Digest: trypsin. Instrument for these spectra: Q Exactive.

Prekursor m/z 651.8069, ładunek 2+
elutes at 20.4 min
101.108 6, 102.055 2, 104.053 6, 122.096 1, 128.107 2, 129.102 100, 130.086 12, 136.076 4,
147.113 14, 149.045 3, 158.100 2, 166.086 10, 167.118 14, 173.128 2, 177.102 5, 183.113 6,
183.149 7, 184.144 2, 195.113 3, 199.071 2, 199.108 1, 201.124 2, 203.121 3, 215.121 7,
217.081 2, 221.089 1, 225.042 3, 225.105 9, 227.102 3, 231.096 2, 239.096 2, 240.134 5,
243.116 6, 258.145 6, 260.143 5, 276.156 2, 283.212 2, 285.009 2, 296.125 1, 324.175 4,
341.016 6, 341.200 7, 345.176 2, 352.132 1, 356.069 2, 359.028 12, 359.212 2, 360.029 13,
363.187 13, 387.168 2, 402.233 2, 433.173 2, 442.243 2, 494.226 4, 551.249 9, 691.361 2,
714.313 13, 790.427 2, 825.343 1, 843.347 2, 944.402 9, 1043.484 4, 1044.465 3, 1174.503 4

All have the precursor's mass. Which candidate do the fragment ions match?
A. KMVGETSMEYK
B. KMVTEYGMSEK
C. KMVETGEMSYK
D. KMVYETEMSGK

B fits best. b and y ions matched to peaks: 6 for A, 11 for B, 7 for C and 7 for D.

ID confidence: 99%
Interpreted peaks:
| m/z | ion |
|---|---|
| 129.102 | y1-18 |
| 147.113 | y1 |
| 714.313 | y6 |
| 363.187 | y3 |
| 130.086 | y1-17 |
| 944.402 | y8 |
| 551.249 | y5 |
| 341.200 | b3-18 |
| 104.053 | M immonium |
| 258.145 | y2-18 |
| 243.116 | b2-17 |
| 101.108 | a1 |
| 260.143 | b2 |
| 136.076 | Y immonium |
| 494.226 | y4 |
| 1174.503 | y10 |
| 359.212 | b3 |
| 843.347 | y7 |
| 276.156 | y2 |
| 442.243 | b4-18 |
| 102.055 | E immonium |
| 345.176 | y3-18 |
| 352.132 | internal-YGM |
| 825.343 | y7-18 |